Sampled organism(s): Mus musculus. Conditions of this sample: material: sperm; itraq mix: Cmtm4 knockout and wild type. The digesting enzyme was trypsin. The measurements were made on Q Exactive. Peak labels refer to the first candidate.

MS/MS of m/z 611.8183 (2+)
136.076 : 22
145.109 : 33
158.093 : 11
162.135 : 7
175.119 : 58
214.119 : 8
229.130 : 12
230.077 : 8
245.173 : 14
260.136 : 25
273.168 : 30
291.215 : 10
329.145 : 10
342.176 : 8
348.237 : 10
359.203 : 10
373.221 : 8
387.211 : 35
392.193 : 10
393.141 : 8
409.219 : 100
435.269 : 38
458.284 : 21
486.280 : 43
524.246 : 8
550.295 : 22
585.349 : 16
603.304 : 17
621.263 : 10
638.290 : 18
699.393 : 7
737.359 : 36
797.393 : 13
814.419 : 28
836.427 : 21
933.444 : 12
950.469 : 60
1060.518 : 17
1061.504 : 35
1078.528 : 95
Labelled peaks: {"y3": 409.219, "y8": 950.469, "y1": 175.119, "b3": 486.280, "y6": 737.359, "b2": 387.211, "cleaved tag": 145.109, "b1": 273.168, "b6": 814.419, "imm(Y)": 136.076, "y7": 836.427, "a3": 458.284, "y5": 638.290, "parent-NH3^2+": 603.304, "b4": 585.349, "a1": 245.173, "b6-NH3": 797.393, "y8-NH3": 933.444, "y2-NH3": 229.130, "y1-NH3": 158.093, "internal VND": 329.145, "y5-NH3": 621.263, "y3-NH3": 392.193, "y4": 524.246, "internal NDY": 393.141, "internal NV": 214.119, "internal ND": 230.077, "b5": 699.393}
Best candidate: [+144.1021]-QNVVNDYAR
Assignment confidence: confident
PTMs: an iTRAQ 4-plex tag on the N-terminus
Chemical formula: C49[13C]3H83N16[15N]O17
Error: -0.3 ppm
Share of listed intensity explained: 70%
Bonds covered: 7 of 8
Source protein: Lysosomal alpha-mannosidase (Man2b1, O09159)
Species: Mus musculus
Measured neutral mass: 1221.622 Da
Order taken from the database: Y7-A8